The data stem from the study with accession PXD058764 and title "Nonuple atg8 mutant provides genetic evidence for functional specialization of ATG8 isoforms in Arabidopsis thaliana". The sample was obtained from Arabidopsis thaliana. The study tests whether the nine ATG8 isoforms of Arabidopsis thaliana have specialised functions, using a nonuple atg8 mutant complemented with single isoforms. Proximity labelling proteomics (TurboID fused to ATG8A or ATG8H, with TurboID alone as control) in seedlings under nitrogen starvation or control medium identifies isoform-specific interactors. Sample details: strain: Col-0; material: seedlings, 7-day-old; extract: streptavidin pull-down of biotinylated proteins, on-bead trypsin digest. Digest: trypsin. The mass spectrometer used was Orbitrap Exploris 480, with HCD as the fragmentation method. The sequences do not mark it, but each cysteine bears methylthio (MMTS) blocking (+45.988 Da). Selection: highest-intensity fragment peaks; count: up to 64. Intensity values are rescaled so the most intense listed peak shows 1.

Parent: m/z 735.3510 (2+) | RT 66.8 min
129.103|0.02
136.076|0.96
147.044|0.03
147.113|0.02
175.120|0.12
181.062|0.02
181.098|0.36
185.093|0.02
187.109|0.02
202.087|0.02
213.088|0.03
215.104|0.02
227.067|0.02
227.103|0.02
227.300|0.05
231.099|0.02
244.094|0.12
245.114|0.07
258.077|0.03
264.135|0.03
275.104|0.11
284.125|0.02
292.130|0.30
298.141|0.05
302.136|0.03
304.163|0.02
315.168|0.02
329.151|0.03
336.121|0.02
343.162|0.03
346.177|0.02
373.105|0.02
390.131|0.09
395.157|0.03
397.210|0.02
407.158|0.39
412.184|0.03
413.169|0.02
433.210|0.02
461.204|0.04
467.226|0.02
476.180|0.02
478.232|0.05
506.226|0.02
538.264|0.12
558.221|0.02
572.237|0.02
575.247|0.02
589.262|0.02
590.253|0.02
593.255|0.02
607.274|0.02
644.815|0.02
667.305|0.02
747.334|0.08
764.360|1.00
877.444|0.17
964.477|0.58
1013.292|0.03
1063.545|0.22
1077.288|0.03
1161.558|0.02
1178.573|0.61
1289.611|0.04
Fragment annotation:
175.12 y1 +R
304.16 y2 +E
467.23 y3 +Y
538.26 y4 +A
667.31 y5 +E
764.36 y6 +P
877.44 y7 +I
964.48 y8 +S
1063.55 y9 +V
1178.57 y10 +D
292.13 b2 +YQ
407.16 b3 +D
506.23 b4 +V
593.26 b5 +S
747.33 y6-NH3
1289.61 y11-NH3
644.82 y11-H2O 2+
275.10 b2-NH3
390.13 b3-NH3
575.25 b5-H2O
264.14 a2
478.23 a4
187.11 VS internal
215.10 DV internal
227.10 PE internal
244.09 QD internal
284.13 DVS-H2O internal
298.14 PEA internal
302.14 DVS internal
343.16 QDV internal
461.20 PEAY internal
136.08 imm. Y
Assignment: YQDVSIPEAYER
Assignment confidence: 99%
Mods: none
Molecular formula: C65H96N16O23
Precursor mass error: +2.7 ppm
Bonds covered: 10 of 11
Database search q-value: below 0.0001
Measured neutral mass: 1468.687 Da